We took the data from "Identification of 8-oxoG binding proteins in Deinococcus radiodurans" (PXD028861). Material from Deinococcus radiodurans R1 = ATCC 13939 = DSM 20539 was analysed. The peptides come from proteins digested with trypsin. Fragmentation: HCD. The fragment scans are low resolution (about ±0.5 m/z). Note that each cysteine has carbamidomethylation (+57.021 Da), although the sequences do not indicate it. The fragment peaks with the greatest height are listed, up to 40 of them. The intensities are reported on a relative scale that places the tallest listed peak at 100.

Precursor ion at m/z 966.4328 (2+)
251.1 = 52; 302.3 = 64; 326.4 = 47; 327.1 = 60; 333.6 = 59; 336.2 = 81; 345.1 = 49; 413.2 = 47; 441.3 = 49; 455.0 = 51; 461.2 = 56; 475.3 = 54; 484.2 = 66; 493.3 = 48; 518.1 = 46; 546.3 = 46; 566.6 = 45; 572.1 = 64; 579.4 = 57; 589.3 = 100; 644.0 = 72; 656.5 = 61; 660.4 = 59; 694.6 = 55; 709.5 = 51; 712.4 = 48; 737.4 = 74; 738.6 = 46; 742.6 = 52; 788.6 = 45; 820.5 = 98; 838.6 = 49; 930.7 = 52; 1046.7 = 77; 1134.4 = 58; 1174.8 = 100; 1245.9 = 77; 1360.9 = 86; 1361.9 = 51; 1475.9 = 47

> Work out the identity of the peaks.
333.6 (y3 +SAR), 461.2 (y4 +Q), 589.3 (y6 +AG), 660.4 (y7 +A), 788.6 (y8 +Q), 1046.7 (y10 +EE), 1174.8 (y11 +Q), 1245.9 (y12 +A), 1360.9 (y13 +D), 441.3 (b4-18), 1361.9 (y13 isotope)

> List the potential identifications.
  EDDVLDAQEEQAAGQSAR | very strong, 99%

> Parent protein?
Uncharacterized protein DR_0269 (DR_0269, Q9RXP1), residues 67 to 84.

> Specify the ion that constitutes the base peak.
You are looking at y11 at m/z 1174.8, which corresponds to the last 11 residues (QEEQAAGQSAR), charge 1+.

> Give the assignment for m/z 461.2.
m/z 461.2 corresponds to y4, i.e. the last 4 residues (QSAR), charge 1+.